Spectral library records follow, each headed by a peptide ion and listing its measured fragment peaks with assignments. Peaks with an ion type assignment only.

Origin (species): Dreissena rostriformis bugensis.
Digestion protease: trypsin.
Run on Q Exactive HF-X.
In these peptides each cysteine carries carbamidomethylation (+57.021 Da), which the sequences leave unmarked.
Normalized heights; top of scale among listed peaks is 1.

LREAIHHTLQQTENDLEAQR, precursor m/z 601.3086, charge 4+
BEGIN PEAKS
Peak: 503.26, Intensity: 1.00 [y4]
Peak: 374.21, Intensity: 0.61 [y3]
Peak: 845.41, Intensity: 0.60 [y7]
Peak: 175.12, Intensity: 0.49 [y1]
Peak: 616.34, Intensity: 0.47 [y5]
Peak: 110.07, Intensity: 0.42 [imm. H]
Peak: 720.42, Intensity: 0.41 [b6]
Peak: 664.36, Intensity: 0.36 [b11^2]
Peak: 731.36, Intensity: 0.31 [y6]
Peak: 536.31, Intensity: 0.28 [b9^2]
Peak: 705.88, Intensity: 0.25 [b12-H2O^2]
Peak: 471.26, Intensity: 0.25 [int. TLQQ]
Peak: 101.07, Intensity: 0.24 [imm. Q]
Peak: 470.76, Intensity: 0.23 [b8-H2O^2]
Peak: 527.30, Intensity: 0.23 [b9-H2O^2]
Peak: 479.77, Intensity: 0.23 [b8^2]
Peak: 102.06, Intensity: 0.22 [imm. E]
Peak: 893.94, Intensity: 0.18 [b15^2]
Peak: 974.45, Intensity: 0.17 [y8]
Peak: 583.36, Intensity: 0.16 [b5]
Peak: 828.38, Intensity: 0.14 [y7-NH3]
Peak: 591.82, Intensity: 0.14 [b10-NH3^2]
Peak: 591.33, Intensity: 0.13 [b10-H2O^2]
Peak: 885.43, Intensity: 0.13 [b15-NH3^2]
Peak: 429.24, Intensity: 0.12 [b7^2]
Peak: 857.47, Intensity: 0.12 [b7]
Peak: 485.24, Intensity: 0.12 [y4-H2O]
Peak: 593.27, Intensity: 0.12 [y10-H2O^2]
END PEAKS
Confidence: high

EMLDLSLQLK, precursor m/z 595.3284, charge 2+
BEGIN PEAKS
Peak: 233.10, Intensity: 1.00 [a2]
Peak: 588.37, Intensity: 0.81 [y5]
Peak: 816.48, Intensity: 0.75 [y7]
Peak: 701.45, Intensity: 0.57 [y6]
Peak: 261.09, Intensity: 0.56 [b2]
Peak: 104.05, Intensity: 0.42 [imm. M]
Peak: 129.10, Intensity: 0.41 [y1-H2O]
Peak: 929.56, Intensity: 0.39 [y8]
Peak: 260.20, Intensity: 0.36 [y2]
Peak: 130.09, Intensity: 0.36 [y1-NH3]
Peak: 147.11, Intensity: 0.33 [y1]
Peak: 329.18, Intensity: 0.31 [int. SLQ]
Peak: 102.06, Intensity: 0.30 [a1]
Peak: 388.25, Intensity: 0.28 [y3]
Peak: 101.07, Intensity: 0.27 [imm. Q]
Peak: 356.16, Intensity: 0.26 [b3-H2O]
Peak: 501.34, Intensity: 0.25 [y4]
Peak: 471.19, Intensity: 0.24 [b4-H2O]
Peak: 370.25, Intensity: 0.22 [y3-H2O]
Peak: 371.23, Intensity: 0.20 [y3-NH3]
Peak: 243.08, Intensity: 0.17 [b2-H2O]
END PEAKS
Confidence: high

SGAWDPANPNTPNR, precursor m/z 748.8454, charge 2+
BEGIN PEAKS
Peak: 980.49, Intensity: 1.00 [y9]
Peak: 698.36, Intensity: 0.50 [y6]
Peak: 159.09, Intensity: 0.45 [imm. W]
Peak: 1095.52, Intensity: 0.23 [y10]
Peak: 216.10, Intensity: 0.19 [b3]
Peak: 812.40, Intensity: 0.16 [y7]
Peak: 386.22, Intensity: 0.14 [y3]
Peak: 302.11, Intensity: 0.14 [int. WD]
Peak: 517.20, Intensity: 0.14 [b5]
Peak: 283.14, Intensity: 0.11 [int. PAN]
Peak: 145.06, Intensity: 0.11 [b2]
Peak: 175.12, Intensity: 0.10 [y1]
Peak: 402.18, Intensity: 0.09 [b4]
Peak: 490.75, Intensity: 0.09 [y9^2]
Peak: 374.18, Intensity: 0.08 [a4]
Peak: 883.44, Intensity: 0.07 [y8]
Peak: 169.10, Intensity: 0.06 [int. PA]
Peak: 681.33, Intensity: 0.06 [y6-NH3]
Peak: 373.15, Intensity: 0.06 [int. AWD]
Peak: 584.27, Intensity: 0.04 [y5-NH3]
Peak: 258.12, Intensity: 0.04 [int. AW]
Peak: 795.38, Intensity: 0.04 [y7-NH3]
Peak: 487.27, Intensity: 0.04 [y4]
END PEAKS
Confidence: high